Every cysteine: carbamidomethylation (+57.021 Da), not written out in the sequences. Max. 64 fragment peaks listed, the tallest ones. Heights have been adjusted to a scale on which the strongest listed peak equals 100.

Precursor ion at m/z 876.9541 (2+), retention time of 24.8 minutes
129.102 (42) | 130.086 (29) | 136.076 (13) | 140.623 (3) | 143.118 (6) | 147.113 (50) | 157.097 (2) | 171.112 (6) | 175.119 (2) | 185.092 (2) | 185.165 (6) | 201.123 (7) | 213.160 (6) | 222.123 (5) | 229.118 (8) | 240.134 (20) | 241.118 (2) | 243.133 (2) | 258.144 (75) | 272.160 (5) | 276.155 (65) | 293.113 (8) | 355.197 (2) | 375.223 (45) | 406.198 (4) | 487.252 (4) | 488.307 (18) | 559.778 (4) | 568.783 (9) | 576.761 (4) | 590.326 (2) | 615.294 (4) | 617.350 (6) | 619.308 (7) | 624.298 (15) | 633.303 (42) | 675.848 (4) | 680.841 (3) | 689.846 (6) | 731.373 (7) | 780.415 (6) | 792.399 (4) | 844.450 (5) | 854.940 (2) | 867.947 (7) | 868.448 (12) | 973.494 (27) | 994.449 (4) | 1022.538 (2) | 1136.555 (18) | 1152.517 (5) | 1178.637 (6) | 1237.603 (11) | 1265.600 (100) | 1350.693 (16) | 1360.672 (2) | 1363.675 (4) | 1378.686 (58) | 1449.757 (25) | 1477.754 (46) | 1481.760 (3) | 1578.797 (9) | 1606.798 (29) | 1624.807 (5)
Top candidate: LGTTSDRIEYEIVEK
How sure: 99%
Modifications: none | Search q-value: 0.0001 | Precursor neutral mass: 1751.894 Da | Order not shown by the fragments: L1-G2, T4-D6
Fragment matches:
| m/z | ion |
|---|---|
| 147.11 | y1 |
| 276.16 | y2 |
| 375.22 | y3 |
| 488.31 | y4 |
| 617.35 | y5 |
| 780.42 | y6 |
| 1022.54 | y8 |
| 1178.64 | y9 |
| 1481.76 | y12 |
| 171.11 | b2 |
| 272.16 | b3 |
| 731.37 | b7 |
| 844.45 | b8 |
| 973.49 | b9 |
| 487.25 | b9++ |
| 1136.56 | b10 |
| 568.78 | b10++ |
| 1265.60 | b11 |
| 633.30 | b11++ |
| 1378.69 | b12 |
| 689.85 | b12++ |
| 1477.75 | b13 |
| 1606.80 | b14 |
| 129.10 | y1-H2O |
| 130.09 | y1-NH3 |
| 258.14 | y2-H2O |
| 1363.68 | y11-NH3 |
| 355.20 | b4-H2O |
| 559.78 | b10-H2O++ |
| 624.30 | b11-H2O++ |
| 1360.67 | b12-H2O |
| 680.84 | b12-H2O++ |
| 143.12 | a2 |
| 1237.60 | a11 |
| 1350.69 | a12 |
| 1449.76 | a13 |
| 1578.80 | a14 |
| 867.95 | precursor-H2O++ |
| 868.45 | precursor-NH3++ |
| 185.17 | internal IV-CO |
| 201.12 | internal VE-CO |
| 213.16 | internal IV |
| 229.12 | internal VE |
| 243.13 | internal IE |
| 293.11 | internal EY |
| 406.20 | internal IEY |
| 136.08 | imm(Y) |

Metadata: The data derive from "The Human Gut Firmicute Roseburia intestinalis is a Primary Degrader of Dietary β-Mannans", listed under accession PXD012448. Organism of origin: Roseburia intestinalis L1-82. Sample conditions: strain: L1-82; genome: PRJNA30005; medium: YCFA with 0.5% glucose; time: mid-exponential phase. Enzyme: trypsin. The spectra come from Q Exactive, and fragmentation was by HCD.